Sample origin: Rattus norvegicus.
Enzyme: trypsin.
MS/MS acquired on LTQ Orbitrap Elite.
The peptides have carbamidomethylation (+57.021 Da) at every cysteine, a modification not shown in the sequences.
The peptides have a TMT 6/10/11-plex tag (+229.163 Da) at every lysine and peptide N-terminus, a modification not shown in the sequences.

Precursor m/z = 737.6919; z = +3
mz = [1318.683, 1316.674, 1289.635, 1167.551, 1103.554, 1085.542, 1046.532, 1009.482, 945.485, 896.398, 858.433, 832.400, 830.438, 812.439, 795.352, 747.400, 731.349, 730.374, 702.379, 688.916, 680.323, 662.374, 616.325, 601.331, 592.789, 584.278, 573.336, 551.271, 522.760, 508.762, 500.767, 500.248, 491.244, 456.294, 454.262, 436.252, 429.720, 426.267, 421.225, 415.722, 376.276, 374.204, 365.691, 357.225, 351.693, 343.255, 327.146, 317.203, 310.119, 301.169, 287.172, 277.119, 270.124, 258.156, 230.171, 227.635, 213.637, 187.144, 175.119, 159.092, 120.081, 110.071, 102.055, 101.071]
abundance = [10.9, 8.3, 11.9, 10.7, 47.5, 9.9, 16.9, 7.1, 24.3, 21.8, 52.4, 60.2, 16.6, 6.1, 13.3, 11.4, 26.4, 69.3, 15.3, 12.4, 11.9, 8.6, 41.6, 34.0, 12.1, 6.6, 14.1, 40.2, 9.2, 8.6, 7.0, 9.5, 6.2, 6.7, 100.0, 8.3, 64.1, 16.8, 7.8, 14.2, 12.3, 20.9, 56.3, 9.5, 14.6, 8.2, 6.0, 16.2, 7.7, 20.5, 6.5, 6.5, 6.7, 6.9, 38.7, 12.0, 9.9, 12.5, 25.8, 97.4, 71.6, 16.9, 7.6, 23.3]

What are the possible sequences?
#1 SHFEQWGTLTDCVVM(ox)R	0.99

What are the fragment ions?
immonium Q at 101.071, immonium E at 102.055, immonium H at 110.071, immonium F at 120.081, immonium W at 159.092, y1 at 175.119, b2 2+ at 227.635, cleaved tag at 230.171, y2-CH4SO at 258.156, int(FE) at 277.119, b3 2+ at 301.169, b1 at 317.203, y3-CH4SO at 357.225, b4 2+ at 365.691, y3 at 421.225, a2 at 426.267, b5 2+ at 429.720, b2-H2O at 436.252, b2 at 454.262, y4-CH4SO at 456.294, b6 2+ at 522.760, b7 2+ at 551.271, a3 at 573.336, y10 2+ at 584.278, b8-H2O 2+ at 592.789, b3 at 601.331, y5-CH4SO at 616.325, y5 at 680.323, a4 at 702.379, b4 at 730.374, y6-CH4SO at 731.349, y6 at 795.352, a5 at 830.438, y7-CH4SO at 832.400, b5 at 858.433, y7 at 896.398, y8-CH4SO at 945.485, y8 at 1009.482, y9-CH4SO at 1046.532, y10-CH4SO at 1103.554, y10 at 1167.551, y11-CH4SO at 1289.635

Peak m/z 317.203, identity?
That's b1 at m/z 317.203, in other words the first residue (S), charge 1+.